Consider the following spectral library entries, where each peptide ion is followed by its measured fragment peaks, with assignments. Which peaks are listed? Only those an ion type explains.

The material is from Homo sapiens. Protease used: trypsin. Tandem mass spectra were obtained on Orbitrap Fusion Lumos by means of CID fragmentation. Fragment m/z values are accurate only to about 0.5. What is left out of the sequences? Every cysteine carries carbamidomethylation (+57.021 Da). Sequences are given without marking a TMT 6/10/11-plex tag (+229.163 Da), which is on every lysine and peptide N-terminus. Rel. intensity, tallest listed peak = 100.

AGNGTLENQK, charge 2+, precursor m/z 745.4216
	301.23 6 b1
	376.24 9 y1
	472.33 9 b3
	487.29 4 y2-NH3
	504.34 5 y2
	529.27 3 b4
	618.42 23 y3
	630.34 13 b5
	715.44 10 a6
	736.76 100 parent-H2O²⁺
	860.51 14 y5
	872.53 21 b7
	961.56 2 y6
	986.52 12 b8
	987.54 4 b8 iso1
	1018.54 12 y7
	1086.59 2 a9
	1114.60 10 b9
	1132.61 16 y8
	1133.67 2 y8 iso1
	1172.66 3 y9-NH3
	1189.72 18 y9
Confidence: 0.99

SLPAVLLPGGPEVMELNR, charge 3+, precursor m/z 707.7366
	405.97 32 b6²⁺
	462.45 42 b7²⁺
	494.42 4 y8²⁺
	568.05 4 b10²⁺
	598.38 5 b4
	600.05 100 y11²⁺
	656.59 12 y12²⁺
	662.40 3 y5
	697.51 18 b5
	730.57 2 b13²⁺
	810.55 30 b6
	811.51 13 b6 iso1
	923.63 47 b7
	924.60 23 b7 iso1
	987.44 10 y8
	988.45 6 y8 iso1
	1044.48 3 y9
	1198.57 44 y11
	1199.54 28 y11 iso1
Confidence: 0.99

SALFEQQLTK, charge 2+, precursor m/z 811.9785
	376.25 27 y1
	388.24 24 b2
	473.31 19 a3
	477.31 31 y2
	501.28 37 b3
	590.45 22 y3
	620.44 12 a4
	648.34 29 b4
	701.39 36 y4-NH3
	718.49 25 y4
	777.50 43 b5
	803.11 100 parent-H2O²⁺
	846.49 27 y5
	905.53 22 b6
	957.57 14 y6-H2O
	975.61 47 y6
	1033.60 21 b7
	1122.63 47 y7
	1146.68 22 b8
	1235.73 20 y8
	1247.68 16 b9
Confidence: 0.99

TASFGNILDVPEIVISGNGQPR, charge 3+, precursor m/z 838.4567
	272.14 11 y2
	460.72 10 b7²⁺
	517.28 10 b8²⁺
	571.15 9 y5
	628.33 40 y6
	629.19 7 y6 iso1
	634.06 24 y12²⁺
	715.38 27 y7
	794.11 22 b13²⁺
	797.51 6 y15²⁺
	807.30 15 b6
	828.31 9 y8
	843.64 21 b14²⁺
	900.08 44 b15²⁺
	927.47 10 y9
	943.58 38 b16²⁺
	1033.59 6 b8
	1057.59 16 b19²⁺
	1121.47 10 b20²⁺
	1148.58 9 b9
	1247.69 100 b10
	1248.68 24 b10 iso1
	1266.65 17 y12
Confidence: 0.99